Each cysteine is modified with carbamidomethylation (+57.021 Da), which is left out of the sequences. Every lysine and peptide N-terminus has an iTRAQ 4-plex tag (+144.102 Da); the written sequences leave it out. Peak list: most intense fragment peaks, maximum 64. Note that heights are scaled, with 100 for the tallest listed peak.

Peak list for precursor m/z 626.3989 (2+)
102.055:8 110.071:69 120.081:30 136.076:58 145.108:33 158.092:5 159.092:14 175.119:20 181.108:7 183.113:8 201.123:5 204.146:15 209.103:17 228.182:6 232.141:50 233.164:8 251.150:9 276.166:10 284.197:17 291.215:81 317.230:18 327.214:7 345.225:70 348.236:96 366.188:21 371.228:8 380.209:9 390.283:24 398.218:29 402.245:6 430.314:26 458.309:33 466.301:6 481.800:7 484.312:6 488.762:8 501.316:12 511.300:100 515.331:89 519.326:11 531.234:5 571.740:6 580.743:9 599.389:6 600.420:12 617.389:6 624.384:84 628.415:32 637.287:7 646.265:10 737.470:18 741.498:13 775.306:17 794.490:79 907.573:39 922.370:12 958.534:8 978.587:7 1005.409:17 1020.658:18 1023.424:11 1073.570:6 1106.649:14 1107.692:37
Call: SLLGILYGK [0.99]
Molecular formula: C54[13C]6H102N12[15N]2O14 | Matched intensity: 65% | Bond coverage: 8 of 8 | Protein: 1-acyl-sn-glycerol-3-phosphate acyltransferase gamma (Agpat3, Q9D517) | Location: 239-247 | Termini: one end was not made by the enzyme
Peaks accounted for:
136.076 immonium Y
145.108 intact tag
204.146 a1
232.141 b1
284.197 int(LLG)
291.215 y1
317.230 a2
327.214 b2-H2O
345.225 b2
348.236 y2
430.314 a3
458.309 b3
511.300 y3
515.331 b4
600.420 a5
617.389 parent-H2O(2+)
624.384 y4
628.415 b5
737.470 y5
741.498 b6
794.490 y6
907.573 y7
1020.658 y8

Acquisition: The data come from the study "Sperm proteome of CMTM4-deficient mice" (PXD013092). The sample under study is from Mus musculus. Conditions of this sample: material: sperm; itraq mix: Cmtm4 knockout and wild type. enzyme=trypsin. Spectra were acquired on Q Exactive.